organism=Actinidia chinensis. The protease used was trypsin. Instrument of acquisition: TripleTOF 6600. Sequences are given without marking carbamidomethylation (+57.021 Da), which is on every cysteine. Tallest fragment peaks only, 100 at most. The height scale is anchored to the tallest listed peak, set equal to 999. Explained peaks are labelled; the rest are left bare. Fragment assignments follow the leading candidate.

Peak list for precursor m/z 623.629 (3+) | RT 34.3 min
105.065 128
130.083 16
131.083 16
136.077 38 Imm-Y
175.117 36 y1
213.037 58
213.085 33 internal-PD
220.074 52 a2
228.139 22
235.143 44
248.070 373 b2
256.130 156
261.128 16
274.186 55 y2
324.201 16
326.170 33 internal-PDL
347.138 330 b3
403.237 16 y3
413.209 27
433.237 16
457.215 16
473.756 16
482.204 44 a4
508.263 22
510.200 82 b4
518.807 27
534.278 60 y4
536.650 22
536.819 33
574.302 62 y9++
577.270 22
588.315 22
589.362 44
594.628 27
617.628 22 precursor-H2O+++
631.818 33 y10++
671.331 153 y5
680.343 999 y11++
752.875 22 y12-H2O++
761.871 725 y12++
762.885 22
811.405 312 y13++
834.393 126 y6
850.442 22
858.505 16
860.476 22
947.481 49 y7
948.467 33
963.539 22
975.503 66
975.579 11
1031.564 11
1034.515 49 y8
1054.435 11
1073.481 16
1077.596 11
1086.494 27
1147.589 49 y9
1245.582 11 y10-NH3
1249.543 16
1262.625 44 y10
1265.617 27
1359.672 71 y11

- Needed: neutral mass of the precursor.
  Result 1867.865 Da; calc: (m/z − 1.00728) × 3.

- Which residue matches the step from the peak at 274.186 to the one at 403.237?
  The spacing comes out at 129.051. That corresponds to glutamate (E), residue mass 129.043.

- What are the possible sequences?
  - SCVYPDLSLYHMEVR	very strong, 99%

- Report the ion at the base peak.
  You are looking at y11++ at m/z 680.343, which corresponds to the last 11 residues (PDLSLYHMEVR), charge 2+.

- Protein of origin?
  phenylalanine--tRNA ligase (CEY00_Acc21872, A0A2R6PSK7), residues 297 to 311.